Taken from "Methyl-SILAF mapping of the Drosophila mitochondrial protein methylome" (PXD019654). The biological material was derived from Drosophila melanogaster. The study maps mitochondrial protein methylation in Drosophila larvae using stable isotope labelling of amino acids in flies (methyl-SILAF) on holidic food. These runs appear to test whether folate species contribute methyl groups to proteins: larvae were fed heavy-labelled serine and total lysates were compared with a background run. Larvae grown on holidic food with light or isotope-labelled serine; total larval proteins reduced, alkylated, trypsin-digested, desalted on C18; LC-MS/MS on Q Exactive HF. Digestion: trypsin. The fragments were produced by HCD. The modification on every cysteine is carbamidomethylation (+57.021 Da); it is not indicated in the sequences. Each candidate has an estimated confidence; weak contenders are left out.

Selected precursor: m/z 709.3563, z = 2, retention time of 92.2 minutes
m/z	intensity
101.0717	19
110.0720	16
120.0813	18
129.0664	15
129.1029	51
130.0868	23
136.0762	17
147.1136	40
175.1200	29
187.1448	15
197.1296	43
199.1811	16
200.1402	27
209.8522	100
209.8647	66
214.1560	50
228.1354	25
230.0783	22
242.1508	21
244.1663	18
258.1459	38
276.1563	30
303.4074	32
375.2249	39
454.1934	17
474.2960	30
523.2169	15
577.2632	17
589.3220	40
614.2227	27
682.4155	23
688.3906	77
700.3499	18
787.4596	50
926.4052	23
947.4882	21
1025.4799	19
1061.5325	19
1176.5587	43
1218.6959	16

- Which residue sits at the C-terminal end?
  K, lysine.

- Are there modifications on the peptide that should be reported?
  No modification to report.

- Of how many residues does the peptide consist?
  12 residues.

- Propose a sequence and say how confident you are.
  {"QLDNCVVDVVEK": "99%"}

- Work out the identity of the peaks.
  688.3906: y6
129.1029: y1-H2O
787.4596: y7
214.1560: a2
1176.5587: y10
147.1136: y1
589.3220: y5
375.2249: y3
258.1459: y2-H2O
474.2960: y4
276.1563: y2
614.2227: b5-NH3
130.0868: y1-NH3
926.4052: b8-H2O
230.0783: int(DN)
947.4882: y8
242.1508: b2
101.0717: a1
1061.5325: y9
1025.4799: b9-H2O
700.3499: parent-H2O^2+
454.1934: b4-NH3

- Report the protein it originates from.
  NADPH:adrenodoxin oxidoreductase, mitochondrial (dare, Q9V3T9), residues 51 to 62.

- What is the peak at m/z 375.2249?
  The ion observed at m/z 375.2249 is y3. It represents the last 3 residues (VEK), charge 1+.

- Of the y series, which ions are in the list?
  y1, y2, y3, y4, y5, y6, y7, y8, y9 and y10.

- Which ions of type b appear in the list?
  b2.